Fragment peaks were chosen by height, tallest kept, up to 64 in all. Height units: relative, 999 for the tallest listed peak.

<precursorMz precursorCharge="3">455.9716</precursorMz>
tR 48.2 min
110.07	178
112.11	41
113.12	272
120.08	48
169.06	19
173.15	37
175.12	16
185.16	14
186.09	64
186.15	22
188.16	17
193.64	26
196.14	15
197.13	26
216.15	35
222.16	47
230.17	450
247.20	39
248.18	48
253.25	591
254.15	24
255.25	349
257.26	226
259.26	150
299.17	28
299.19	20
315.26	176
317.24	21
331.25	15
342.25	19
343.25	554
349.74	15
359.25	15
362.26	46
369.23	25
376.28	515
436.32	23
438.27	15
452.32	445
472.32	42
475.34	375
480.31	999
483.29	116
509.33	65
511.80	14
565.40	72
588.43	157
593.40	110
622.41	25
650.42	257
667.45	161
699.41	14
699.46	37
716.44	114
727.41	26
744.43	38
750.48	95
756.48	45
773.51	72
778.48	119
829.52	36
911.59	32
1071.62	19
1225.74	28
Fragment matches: 376.28 (y1 +K[TMT6plex]); 475.34 (y2 +V); 588.43 (y3 +L); 773.51 (y5 +GQ); 343.25 (b1 +[TMT6plex]-L); 480.31 (b2 +H); 593.40 (b3 +I); 650.42 (b4 +G); 778.48 (b5 +Q); 359.25 (y1-NH3); 699.46 (y4-NH3); 756.48 (y5-NH3); 315.26 (a1); 452.32 (a2); 565.40 (a3); 750.48 (a5); 186.09 (int GQ); 299.17 (int IGQ); 110.07 (immonium H); 230.17 (cleaved tag)
Top candidate: [TMT6plex]-LHIGQLVK[TMT6plex] (99%)
Modified residues: a TMT 6/10/11-plex tag on the N-terminus and a TMT 6/10/11-plex tag on K8; Theoretical neutral mass: 1364.8910 Da; Observed mass: 1364.893 Da; Order not shown by the fragments: none

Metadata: Derived from Lathyrus oleraceus subsp. oleraceus. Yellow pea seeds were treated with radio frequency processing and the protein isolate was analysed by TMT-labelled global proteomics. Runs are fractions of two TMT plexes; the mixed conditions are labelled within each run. Experimental condition: material: seed protein isolate. Proteolytic enzyme: trypsin. What were the spectra measured on? Q Exactive.